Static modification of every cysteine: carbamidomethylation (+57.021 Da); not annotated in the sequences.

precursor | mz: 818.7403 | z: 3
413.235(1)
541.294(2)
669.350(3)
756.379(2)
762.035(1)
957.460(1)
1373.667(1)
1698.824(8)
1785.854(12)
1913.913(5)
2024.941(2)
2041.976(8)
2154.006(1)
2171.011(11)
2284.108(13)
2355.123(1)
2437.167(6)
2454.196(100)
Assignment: VAIEQQSPDIAQGLHYDEALEK
Est. probability: 0.90
Formula: C107H168N28O38
Monoisotopic mass: 2453.2074 Da
Error: -3.4 ppm
Matched intensity: 96%
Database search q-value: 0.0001
Organism: Periconia digitata
Termini: one end was not made by the enzyme
Order taken from the database: P8-I10, A11-K22
Annotation:
| m/z | ion |
|---|---|
| 413.235 | b4+ |
| 541.294 | b5+ |
| 669.350 | b6+ |
| 756.379 | b7+ |
| 762.035 | y20+++ |
| 957.460 | y17++ |
| 1373.667 | y12+ |
| 1698.824 | y15+ |
| 1785.854 | y16+ |
| 1913.913 | y17+ |
| 2024.941 | y18-NH3+ |
| 2041.976 | y18+ |
| 2154.006 | y19-NH3+ |
| 2171.011 | y19+ |
| 2284.108 | y20+ |
| 2355.123 | y21+ |
| 2454.196 | parent+ |

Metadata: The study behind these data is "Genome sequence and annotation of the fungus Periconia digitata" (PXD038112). Sample species: Periconia digitata. Conditions of this sample: strain: Y3 (CNCM I-4278); material: mycelium. Digest: trypsin. Spectrometer: timsTOF Pro.